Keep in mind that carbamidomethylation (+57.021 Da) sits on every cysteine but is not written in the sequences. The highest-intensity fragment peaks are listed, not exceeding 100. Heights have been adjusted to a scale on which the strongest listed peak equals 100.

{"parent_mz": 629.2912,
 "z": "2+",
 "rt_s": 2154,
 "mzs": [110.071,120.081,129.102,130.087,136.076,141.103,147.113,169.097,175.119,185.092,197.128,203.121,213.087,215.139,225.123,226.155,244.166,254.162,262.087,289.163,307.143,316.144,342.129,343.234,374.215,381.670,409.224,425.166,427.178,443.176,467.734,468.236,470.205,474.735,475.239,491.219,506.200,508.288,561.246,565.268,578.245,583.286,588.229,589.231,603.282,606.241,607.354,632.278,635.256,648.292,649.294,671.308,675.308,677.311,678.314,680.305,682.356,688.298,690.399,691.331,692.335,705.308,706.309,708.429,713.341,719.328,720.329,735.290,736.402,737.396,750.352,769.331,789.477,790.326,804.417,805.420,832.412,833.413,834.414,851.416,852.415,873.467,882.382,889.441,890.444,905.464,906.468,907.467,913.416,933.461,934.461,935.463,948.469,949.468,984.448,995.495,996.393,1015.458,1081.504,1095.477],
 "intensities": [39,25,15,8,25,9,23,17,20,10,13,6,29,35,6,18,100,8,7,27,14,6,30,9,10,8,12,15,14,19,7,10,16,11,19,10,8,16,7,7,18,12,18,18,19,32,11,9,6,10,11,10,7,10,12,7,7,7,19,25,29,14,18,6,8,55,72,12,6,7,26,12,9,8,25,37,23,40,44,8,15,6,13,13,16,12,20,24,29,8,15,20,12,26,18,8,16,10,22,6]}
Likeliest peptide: ELSDMVIYCK 0.90
Modifications: only the fixed ones; Molecular formula: C54H88N12O18S2; Mass error: -8.1 ppm; Explained intensity: 11%; Bonds covered: 6 of 9; Source protein: 1-phosphatidylinositol 4,5-bisphosphate phosphodiesterase delta-1 (PLCD1, P10895)
Fragment matches: y1-18 (129.10); y1-17 (130.09); Y immonium (136.08); y1 (147.11); a2 (215.14); b2-18 (225.12); y2 (307.14); b4-18 (427.18); y3 (470.21); y4 (583.29); b6 (675.31); y5 (682.36); y8 (1015.46)

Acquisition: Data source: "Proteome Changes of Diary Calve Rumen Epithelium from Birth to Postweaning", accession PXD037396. Species sampled: Bos taurus. Sample conditions: strain: Holstein; material: rumen epithelium. The peptides come from proteins digested with trypsin. Instrument: Q Exactive HF; fragmentation: HCD.